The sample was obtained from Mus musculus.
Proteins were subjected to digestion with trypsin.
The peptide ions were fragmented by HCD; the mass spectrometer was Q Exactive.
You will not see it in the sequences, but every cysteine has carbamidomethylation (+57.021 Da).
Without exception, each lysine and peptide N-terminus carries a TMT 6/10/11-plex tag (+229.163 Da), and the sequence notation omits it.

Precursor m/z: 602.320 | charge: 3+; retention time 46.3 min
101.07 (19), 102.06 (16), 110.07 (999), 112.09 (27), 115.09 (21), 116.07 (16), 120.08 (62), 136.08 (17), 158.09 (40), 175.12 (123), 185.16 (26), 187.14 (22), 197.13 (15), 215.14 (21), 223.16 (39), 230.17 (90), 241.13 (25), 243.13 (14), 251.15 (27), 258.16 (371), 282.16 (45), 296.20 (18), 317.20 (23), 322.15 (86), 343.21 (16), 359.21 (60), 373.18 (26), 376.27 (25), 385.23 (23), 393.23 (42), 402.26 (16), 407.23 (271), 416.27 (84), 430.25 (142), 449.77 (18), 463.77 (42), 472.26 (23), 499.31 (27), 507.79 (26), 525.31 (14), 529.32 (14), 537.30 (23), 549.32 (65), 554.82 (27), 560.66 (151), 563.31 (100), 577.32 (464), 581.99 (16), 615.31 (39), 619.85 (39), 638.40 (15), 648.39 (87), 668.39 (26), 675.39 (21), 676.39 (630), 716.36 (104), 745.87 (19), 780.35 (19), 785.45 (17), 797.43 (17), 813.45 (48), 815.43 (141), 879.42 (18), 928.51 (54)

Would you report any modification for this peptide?
Yes, the peptide has oxidation on M12.

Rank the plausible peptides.
EAFVHIVTLEDM[Oxidation]R
Certainty: almost certain
Alternatives: nothing close

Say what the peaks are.
110.07 → immonium H
676.39 → b4
577.32 → b3
258.16 → y2-CH4SO
407.23 → b5++
430.25 → b2
815.43 → y7-CH4SO
175.12 → y1
716.36 → y6-CH4SO
230.17 → whole tag
648.39 → a4
322.15 → y2
549.32 → a3
120.08 → immonium F
359.21 → b1
928.51 → y8-CH4SO
813.45 → b5
463.77 → b6++
158.09 → y1-NH3
615.31 → y5-CH4SO
223.16 → internal-HI-CO
251.15 → internal-HI
112.09 → immonium R-NH3
554.82 → b8-H2O++
373.18 → y3-CH4SO
187.14 → internal-TL-CO
215.14 → internal-TL
780.35 → y6
879.42 → y7
785.45 → a5
402.26 → a2
102.06 → immonium E
197.13 → internal-TL-H2O
243.13 → internal-LE

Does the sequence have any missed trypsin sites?
No site was missed.

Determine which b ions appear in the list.
b1, b2, b3, b4, b5 and b6.

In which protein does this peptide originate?
RNA-binding protein 12 (Rbm12, Q8R4X3), residues 613 to 625 (other genes whose proteins hold it: 2).